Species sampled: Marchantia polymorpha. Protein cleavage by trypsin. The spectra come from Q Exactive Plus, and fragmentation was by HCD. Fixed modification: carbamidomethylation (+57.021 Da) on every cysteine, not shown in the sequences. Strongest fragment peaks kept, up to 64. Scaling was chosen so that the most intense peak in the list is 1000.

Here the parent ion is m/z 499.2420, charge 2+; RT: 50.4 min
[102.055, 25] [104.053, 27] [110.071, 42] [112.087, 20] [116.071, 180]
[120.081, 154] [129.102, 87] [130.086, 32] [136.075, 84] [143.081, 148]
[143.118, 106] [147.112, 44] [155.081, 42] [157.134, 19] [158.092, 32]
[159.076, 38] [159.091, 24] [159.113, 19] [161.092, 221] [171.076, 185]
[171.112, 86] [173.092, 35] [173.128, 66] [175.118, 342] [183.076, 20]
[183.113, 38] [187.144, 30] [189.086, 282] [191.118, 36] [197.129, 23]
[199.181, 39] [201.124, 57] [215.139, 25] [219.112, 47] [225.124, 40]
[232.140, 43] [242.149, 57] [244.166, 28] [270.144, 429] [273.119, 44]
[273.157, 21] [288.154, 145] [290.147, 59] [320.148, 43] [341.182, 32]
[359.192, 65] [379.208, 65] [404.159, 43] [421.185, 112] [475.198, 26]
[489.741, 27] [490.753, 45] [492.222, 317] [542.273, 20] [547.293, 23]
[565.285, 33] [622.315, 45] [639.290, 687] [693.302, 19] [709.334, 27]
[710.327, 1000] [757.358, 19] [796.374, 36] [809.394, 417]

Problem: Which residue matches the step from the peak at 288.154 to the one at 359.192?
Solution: The gap comes to 71.038. The residue that fits is alanine (A), residue mass 71.037.

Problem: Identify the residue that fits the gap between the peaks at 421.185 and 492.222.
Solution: Between the peaks lies a gap of 71.037, matching alanine (A), for which the residue mass is 71.037.

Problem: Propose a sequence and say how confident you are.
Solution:
  STVAFAMDR (confidence 0.99)

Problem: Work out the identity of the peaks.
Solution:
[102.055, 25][unknown] [104.053, 27][immonium M] [110.071, 42][unknown] [112.087, 20][immonium R-NH3] [116.071, 180][unknown]
[120.081, 154][immonium F] [129.102, 87][unknown] [130.086, 32][unknown] [136.075, 84][unknown] [143.081, 148][unknown]
[143.118, 106][int. VA-CO] [147.112, 44][unknown] [155.081, 42][unknown] [157.134, 19][unknown] [158.092, 32][y1-NH3]
[159.076, 38][unknown] [159.091, 24][unknown] [159.113, 19][unknown] [161.092, 221][a2] [171.076, 185][b2-H2O]
[171.112, 86][int. VA] [173.092, 35][unknown] [173.128, 66][int. TV-CO] [175.118, 342][y1] [183.076, 20][unknown]
[183.113, 38][int. TV-H2O] [187.144, 30][unknown] [189.086, 282][b2] [191.118, 36][int. AF-CO] [197.129, 23][unknown]
[199.181, 39][unknown] [201.124, 57][int. TV] [215.139, 25][unknown] [219.112, 47][int. AF] [225.124, 40][unknown]
[232.140, 43][unknown] [242.149, 57][unknown] [244.166, 28][unknown] [270.144, 429][b3-H2O] [273.119, 44][y2-NH3]
[273.157, 21][unknown] [288.154, 145][b3] [290.147, 59][y2] [320.148, 43][y5++] [341.182, 32][b4-H2O]
[359.192, 65][b4] [379.208, 65][unknown] [404.159, 43][y3-NH3] [421.185, 112][y3] [475.198, 26][y4-NH3]
[489.741, 27][unknown] [490.753, 45][unknown] [492.222, 317][y4] [542.273, 20][unknown] [547.293, 23][unknown]
[565.285, 33][unknown] [622.315, 45][unknown] [639.290, 687][y5] [693.302, 19][y6-NH3] [709.334, 27][unknown]
[710.327, 1000][y6] [757.358, 19][unknown] [796.374, 36][unknown] [809.394, 417][y7]
Likely interfering peptide: EASSGWFGR, 2+, precursor 498.73. Ions: y2 232.140, y3 379.208, y4 565.285, y6 709.334, y7 796.374